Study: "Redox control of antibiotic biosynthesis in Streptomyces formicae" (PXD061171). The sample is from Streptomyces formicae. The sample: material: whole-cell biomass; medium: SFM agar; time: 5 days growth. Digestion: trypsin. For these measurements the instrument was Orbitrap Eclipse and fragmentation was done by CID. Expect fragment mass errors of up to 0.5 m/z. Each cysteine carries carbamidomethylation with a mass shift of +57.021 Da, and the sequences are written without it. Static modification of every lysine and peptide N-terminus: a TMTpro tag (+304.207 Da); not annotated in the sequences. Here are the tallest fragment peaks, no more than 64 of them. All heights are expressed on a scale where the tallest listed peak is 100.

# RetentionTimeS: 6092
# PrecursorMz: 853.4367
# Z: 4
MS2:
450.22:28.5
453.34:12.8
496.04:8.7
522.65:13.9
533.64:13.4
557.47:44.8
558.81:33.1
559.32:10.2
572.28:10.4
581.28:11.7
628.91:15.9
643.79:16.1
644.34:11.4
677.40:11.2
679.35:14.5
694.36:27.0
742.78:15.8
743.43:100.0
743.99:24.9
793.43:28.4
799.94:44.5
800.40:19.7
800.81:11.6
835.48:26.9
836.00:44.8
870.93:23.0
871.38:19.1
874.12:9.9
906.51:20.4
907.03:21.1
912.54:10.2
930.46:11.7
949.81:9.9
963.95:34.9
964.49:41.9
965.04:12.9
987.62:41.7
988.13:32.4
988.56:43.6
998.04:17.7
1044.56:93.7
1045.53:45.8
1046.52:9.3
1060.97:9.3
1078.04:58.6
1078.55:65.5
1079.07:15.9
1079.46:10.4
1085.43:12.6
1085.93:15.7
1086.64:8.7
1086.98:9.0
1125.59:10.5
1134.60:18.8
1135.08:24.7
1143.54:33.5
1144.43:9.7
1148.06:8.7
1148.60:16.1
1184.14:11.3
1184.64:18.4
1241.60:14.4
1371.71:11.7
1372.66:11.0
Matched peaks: 450.22 y4; 694.36 y6 +ED; 793.43 y7 +V; 930.46 y8 +H; 987.62 y9 +G; 1044.56 y10 +G; 1143.54 y11 +V; 572.28 y11²⁺; 628.91 y12²⁺ +L; 1371.71 y13 +D; 800.40 y15²⁺ +DL; 836.00 y16²⁺ +A; 1148.06 y23²⁺; 677.40 b4; 558.81 b8²⁺; 643.79 b10²⁺ +VA; 799.94 b13²⁺ +AQI; 835.48 b14²⁺ +A; 870.93 b15²⁺ +A; 964.49 b17²⁺ +AD; 1078.55 b19²⁺ +LD; 1134.60 b20²⁺ +L; 1184.14 b21²⁺ +V; 988.13 b27³⁺; 1125.59 y11-H2O or b20-H2O²⁺; 1241.60 y25²⁺ or b23²⁺; 1045.53 y10 13C; 1144.43 y11 13C; 1372.66 y13 13C
Proposed sequence: DAADRPADVAAQIAAADLDLVGGHVEDAFGR [99%]
Modifications: only the fixed ones | Formula: C140[13C]7H233N41[15N]2O50 | Calculated mass: 3409.7187 Da | Precursor mass error: -0.3 ppm | Bond coverage: 17 of 30 | Organism: Streptomyces formicae | Order taken from the database: D1-D4, R5-D8, V9-A10, A11-I13, E26-D27, A28-R31